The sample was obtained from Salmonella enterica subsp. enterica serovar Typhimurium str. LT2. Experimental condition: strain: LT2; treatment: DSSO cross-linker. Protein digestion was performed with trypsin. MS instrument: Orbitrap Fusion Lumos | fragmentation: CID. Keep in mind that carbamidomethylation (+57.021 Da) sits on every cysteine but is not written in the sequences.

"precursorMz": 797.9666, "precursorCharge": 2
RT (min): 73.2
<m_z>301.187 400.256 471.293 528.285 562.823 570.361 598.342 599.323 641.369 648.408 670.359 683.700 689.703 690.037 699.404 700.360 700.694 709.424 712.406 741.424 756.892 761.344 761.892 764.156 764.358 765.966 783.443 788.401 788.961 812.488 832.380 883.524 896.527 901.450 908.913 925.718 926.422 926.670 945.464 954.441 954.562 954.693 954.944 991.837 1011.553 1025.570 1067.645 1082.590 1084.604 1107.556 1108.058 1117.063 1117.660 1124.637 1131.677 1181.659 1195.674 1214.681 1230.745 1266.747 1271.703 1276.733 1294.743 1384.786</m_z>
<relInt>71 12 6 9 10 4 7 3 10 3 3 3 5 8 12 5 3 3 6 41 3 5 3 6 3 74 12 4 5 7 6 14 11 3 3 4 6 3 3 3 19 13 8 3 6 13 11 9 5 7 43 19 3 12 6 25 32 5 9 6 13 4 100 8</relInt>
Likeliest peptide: IPLGM(ox)LAAIEVAVPGK
Posterior probability: 99%
Modifications: oxidation on M5
Molecular formula: C73H127N17O20S
Monoisotopic mass: 1593.9164 Da
Error: +1.4 ppm
Intensity explained: 69%
Bonds covered: 13 of 15
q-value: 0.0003
Residues whose order the peaks leave open: P14-K16
Interpreted peaks:
301.187	y_3
400.256	y_4
471.293	y_5
528.285	b_5
570.361	y_6
599.323	internal PLGM(ox)LA
641.369	b_6
648.408	b_7-CH4SO
699.404	y_7
709.424	y_15-CH4SO 2+
712.406	b_7
741.424	y_15 2+
765.966	precursor-CH4SO 2+
783.443	b_8
788.961	precursor-H2O 2+
812.488	y_8
883.524	y_9
896.527	b_9
954.562	y_10
1025.570	b_10
1067.645	y_11
1124.637	b_11
1131.677	b_12-CH4SO
1195.674	b_12
1214.681	y_12
1230.745	b_13-CH4SO
1266.747	a_13
1271.703	y_13
1276.733	b_13-H2O
1294.743	b_13
1384.786	y_14